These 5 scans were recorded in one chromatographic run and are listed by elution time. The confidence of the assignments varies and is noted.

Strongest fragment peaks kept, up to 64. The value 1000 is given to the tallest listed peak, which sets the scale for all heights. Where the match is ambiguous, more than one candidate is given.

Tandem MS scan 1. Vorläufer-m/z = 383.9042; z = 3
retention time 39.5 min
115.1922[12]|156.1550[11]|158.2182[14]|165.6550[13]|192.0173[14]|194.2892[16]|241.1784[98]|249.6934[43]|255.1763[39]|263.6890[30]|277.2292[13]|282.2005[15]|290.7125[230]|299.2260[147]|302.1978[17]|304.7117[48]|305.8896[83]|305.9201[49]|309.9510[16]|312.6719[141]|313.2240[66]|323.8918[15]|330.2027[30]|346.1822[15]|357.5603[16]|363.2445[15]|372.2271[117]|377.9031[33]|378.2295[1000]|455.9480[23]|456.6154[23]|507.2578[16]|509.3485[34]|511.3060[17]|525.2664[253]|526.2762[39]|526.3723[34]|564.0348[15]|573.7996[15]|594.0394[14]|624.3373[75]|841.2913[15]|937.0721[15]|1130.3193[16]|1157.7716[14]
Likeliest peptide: KKVGIVGKYGT, probability 90%
Mods: none
Calculated mass: 1148.6917 Da
Mass error: -0.8 ppm
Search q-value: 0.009
From protein: Large ribosomal subunit protein eL43 (RPL37A, P61513)
Position in protein: 6-16
Organism: Homo sapiens
Order not shown by the fragments: K2-I5, G7-T11
Assigned peaks: 378.2295 -> precursor-NH3³⁺, 525.2664 -> y5, 312.6719 -> y6²⁺, 624.3373 -> y6, 313.2240 -> b6²⁺, 304.7117 -> b6-NH3²⁺, 255.1763 -> b5-NH3²⁺, 526.3723 -> b5, 509.3485 -> b5-NH3, 377.9031 -> precursor-H2O³⁺, 263.6890 -> b5²⁺, 511.3060 -> y10²⁺, 507.2578 -> y5-H2O

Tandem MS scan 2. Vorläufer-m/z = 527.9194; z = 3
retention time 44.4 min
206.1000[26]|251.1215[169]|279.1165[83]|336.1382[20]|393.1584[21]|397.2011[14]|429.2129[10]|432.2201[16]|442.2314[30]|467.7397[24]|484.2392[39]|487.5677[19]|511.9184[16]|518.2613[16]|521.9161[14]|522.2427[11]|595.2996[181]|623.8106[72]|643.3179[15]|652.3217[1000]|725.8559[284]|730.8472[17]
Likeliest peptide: MFGGPGTASRPSSSRS, probability 90%
Mods: none
Calculated mass: 1580.7365 Da
Mass error: -0.1 ppm
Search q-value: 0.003
From protein: Vimentin (VIM, P08670)
Position in protein: 14-29
Organism: Homo sapiens
Order not shown by the fragments: P5-G6, S9-S16
Assigned peaks: 652.3217 -> y14²⁺, 725.8559 -> y15²⁺, 595.2996 -> y12²⁺, 251.1215 -> a2, 279.1165 -> b2, 623.8106 -> y13²⁺, 484.2392 -> y15³⁺, 467.7397 -> y9²⁺, 393.1584 -> b4, 336.1382 -> b3, 518.2613 -> y10²⁺, 432.2201 -> y8²⁺, 643.3179 -> y14-H2O²⁺, 521.9161 -> precursor-H2O³⁺, 522.2427 -> precursor-NH3³⁺

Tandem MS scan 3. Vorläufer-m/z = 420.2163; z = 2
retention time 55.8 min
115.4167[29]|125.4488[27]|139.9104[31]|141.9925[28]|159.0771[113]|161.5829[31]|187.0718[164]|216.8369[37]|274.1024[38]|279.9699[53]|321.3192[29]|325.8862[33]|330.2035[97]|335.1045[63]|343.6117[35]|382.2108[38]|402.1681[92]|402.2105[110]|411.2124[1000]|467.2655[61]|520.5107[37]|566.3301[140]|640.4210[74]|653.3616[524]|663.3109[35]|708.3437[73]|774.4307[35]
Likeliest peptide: DASVHPTL, probability 99%
Mods: none
Calculated mass: 838.4185 Da
Mass error: -0.5 ppm
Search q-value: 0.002
From protein: Vacuolar fusion protein CCZ1 homolog (CCZ1, P86791)
Position in protein: 329-336
Organism: Homo sapiens
Order not shown by the fragments: D1-A2, P6-T7
Assigned peaks: 411.2124 -> precursor-H2O²⁺, 653.3616 -> y6, 187.0718 -> b2, 566.3301 -> y5, 159.0771 -> a2, 330.2035 -> y3, 708.3437 -> b7, 467.2655 -> y4, 274.1024 -> b3

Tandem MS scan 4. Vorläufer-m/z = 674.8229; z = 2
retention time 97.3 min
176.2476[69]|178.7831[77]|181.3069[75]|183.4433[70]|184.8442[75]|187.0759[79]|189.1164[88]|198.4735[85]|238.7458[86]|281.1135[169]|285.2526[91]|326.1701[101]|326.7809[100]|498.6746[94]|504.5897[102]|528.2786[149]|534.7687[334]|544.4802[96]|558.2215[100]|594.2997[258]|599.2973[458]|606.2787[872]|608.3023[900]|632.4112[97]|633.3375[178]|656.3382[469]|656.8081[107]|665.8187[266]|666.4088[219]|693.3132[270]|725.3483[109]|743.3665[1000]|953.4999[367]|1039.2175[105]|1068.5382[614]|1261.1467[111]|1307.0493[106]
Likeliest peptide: LREEGASPLDFD, probability 98%
Mods: none
Calculated mass: 1347.6307 Da
Mass error: +0.4 ppm
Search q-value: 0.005
From protein: Vesicle-fusing ATPase (NSF, P46459)
Position in protein: 733-744
Organism: Homo sapiens
Order not shown by the fragments: L1-E4, G5-A6, P8-L9
Assigned peaks: 743.3665 -> b7, 608.3023 -> b11²⁺, 606.2787 -> y5, 1068.5382 -> b10, 656.3382 -> b6, 599.2973 -> b11-H2O²⁺, 953.4999 -> b9, 534.7687 -> b10²⁺, 693.3132 -> y6, 665.8187 -> precursor-H2O²⁺, 281.1135 -> y2, 528.2786 -> b4, 725.3483 -> b7-H2O, 326.1701 -> PLD internal

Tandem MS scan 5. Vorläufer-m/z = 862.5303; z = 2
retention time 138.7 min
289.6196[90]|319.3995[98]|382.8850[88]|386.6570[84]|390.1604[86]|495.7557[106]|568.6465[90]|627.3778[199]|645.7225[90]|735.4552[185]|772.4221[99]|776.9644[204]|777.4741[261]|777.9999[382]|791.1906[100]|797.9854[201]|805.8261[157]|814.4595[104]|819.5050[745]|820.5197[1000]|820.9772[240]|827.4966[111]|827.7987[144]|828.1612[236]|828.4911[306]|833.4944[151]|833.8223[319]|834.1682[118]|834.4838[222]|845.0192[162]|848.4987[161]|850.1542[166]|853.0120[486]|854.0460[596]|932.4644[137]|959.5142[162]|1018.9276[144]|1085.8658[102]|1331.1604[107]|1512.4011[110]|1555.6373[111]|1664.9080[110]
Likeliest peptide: no confident match

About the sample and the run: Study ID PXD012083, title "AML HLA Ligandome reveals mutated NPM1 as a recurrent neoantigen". The analysed material came from Homo sapiens. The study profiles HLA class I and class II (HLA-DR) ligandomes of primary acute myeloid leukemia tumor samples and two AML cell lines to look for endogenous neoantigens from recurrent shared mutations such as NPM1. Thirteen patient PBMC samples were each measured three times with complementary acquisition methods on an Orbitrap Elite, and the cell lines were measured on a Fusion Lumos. The experiment did not involve protease digestion of the sample. Method used for fragmentation: CID.